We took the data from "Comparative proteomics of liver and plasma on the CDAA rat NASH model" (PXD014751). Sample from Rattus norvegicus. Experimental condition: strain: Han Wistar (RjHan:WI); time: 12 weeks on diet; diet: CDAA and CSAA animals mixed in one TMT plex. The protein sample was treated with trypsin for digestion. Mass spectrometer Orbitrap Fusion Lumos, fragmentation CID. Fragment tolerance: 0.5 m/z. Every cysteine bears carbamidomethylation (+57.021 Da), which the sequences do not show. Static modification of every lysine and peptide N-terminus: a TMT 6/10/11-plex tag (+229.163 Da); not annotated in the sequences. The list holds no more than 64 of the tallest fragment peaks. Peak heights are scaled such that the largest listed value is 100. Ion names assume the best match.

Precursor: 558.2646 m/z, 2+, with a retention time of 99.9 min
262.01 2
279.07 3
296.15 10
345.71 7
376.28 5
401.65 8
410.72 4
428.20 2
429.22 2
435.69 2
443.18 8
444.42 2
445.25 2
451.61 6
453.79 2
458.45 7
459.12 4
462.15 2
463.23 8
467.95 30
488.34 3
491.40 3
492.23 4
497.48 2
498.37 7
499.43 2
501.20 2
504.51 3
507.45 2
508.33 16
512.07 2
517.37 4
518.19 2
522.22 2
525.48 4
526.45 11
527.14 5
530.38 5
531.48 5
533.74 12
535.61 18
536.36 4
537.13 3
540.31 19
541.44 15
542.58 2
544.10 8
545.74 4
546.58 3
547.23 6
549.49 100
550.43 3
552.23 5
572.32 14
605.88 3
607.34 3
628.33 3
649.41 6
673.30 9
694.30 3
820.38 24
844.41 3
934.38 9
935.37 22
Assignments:
296.15 → y2 +NY
572.32 → b3 +NVE
820.38 → b5 +TM[+15.9949]
934.38 → b6 +N
279.07 → y2-NH3
527.14 → y4-NH3
673.30 → y5 or b4
549.49 → precursor-H2O^2+
Possible peptides:
1. NVETM[+15.9949]NY	strong, 95%
Modifications: oxidation on M5 | Molecular formula: C44[13C]4H75N10[15N]O17S | Calculated mass: 1114.5168 Da | Precursor error: -1.9 ppm | Explained intensity: 35% | Bond coverage: 3 of 6 | Taxon: Rattus norvegicus | Specificity: one end was not made by the enzyme | Order taken from the database: N1-E3, T4-M5